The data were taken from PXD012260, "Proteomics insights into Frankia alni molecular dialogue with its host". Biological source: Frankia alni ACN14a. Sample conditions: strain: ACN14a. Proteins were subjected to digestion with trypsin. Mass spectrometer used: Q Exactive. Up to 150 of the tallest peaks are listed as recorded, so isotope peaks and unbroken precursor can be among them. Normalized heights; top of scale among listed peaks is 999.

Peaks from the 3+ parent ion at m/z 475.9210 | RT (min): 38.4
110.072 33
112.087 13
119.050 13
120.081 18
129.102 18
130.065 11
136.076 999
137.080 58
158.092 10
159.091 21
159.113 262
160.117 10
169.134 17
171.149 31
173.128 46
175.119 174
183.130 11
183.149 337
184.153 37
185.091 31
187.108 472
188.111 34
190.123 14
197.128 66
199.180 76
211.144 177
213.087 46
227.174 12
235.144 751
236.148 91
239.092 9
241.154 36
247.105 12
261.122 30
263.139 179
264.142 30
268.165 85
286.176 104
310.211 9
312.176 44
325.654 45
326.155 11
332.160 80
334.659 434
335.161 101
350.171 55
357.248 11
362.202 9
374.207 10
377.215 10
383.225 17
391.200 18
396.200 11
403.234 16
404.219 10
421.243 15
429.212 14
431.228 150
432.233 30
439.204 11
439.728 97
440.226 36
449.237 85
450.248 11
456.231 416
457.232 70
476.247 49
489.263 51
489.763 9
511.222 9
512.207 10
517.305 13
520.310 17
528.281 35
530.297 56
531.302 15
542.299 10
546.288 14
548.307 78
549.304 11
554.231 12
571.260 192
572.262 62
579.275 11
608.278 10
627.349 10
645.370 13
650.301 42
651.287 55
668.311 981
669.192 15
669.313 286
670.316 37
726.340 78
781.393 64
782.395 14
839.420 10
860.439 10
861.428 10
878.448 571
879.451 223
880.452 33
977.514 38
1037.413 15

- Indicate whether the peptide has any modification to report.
  No modifications to list.

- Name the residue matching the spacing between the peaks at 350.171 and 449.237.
  Observed difference: 99.066. Matching residue: valine (V). Residue mass: 99.068.

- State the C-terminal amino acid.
  Arginine, R.

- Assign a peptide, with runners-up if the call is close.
  YVSVVPLPDGSHR
Reliability: near certain, 99%

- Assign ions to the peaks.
  175.12: y1; 312.18: y2; 456.23: y4; 571.26: y5; 668.31: y6; 334.66: y6++; 781.39: y7; 391.20: y7++; 878.45: y8; 439.73: y8++; 977.51: y9; 489.26: y9++; 263.14: b2; 350.17: b3; 449.24: b4; 548.31: b5; 158.09: y1-NH3; 439.20: y4-NH3; 554.23: y5-NH3; 650.30: y6-H2O; 651.29: y6-NH3; 325.65: y6-H2O++; 860.44: y8-H2O; 861.43: y8-NH3; 332.16: b3-H2O; 431.23: b4-H2O; 530.30: b5-H2O; 627.35: b6-H2O; 235.14: a2; 421.24: a4; 520.31: a5; 159.11: int(VS-CO); 169.13: int(VP-CO); 183.15: int(PL-CO); 185.09: int(PD-CO); 187.11: int(VS); 197.13: int(VP); 211.14: int(PL); 213.09: int(PD); 268.17: int(VSV-H2O); 286.18: int(VSV); 310.21: int(VPL); 110.07: Imm-H; 112.09: Imm-R-NH3; 136.08: Imm-Y; 137.08: Imm-Y isotope; 160.12: int(VS-CO) isotope; 184.15: int(PL-CO) isotope; 188.11: int(VS) isotope; 236.15: a2 isotope; 264.14: b2 isotope; 326.16: y6-H2O++ isotope; 335.16: y6++ isotope; 432.23: b4-H2O isotope; 440.23: y8++ isotope; 457.23: y4 isotope; 489.76: y9++ isotope; 531.30: b5-H2O isotope; 572.26: y5 isotope; 669.31: y6 isotope; 670.32: y6 2nd isotope; 782.40: y7 isotope; 879.45: y8 isotope; 880.45: y8 2nd isotope

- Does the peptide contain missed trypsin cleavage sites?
  Count: 0.

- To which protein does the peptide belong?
  Uncharacterized protein (FRAAL3801, Q0RJ68), residues 233 to 245.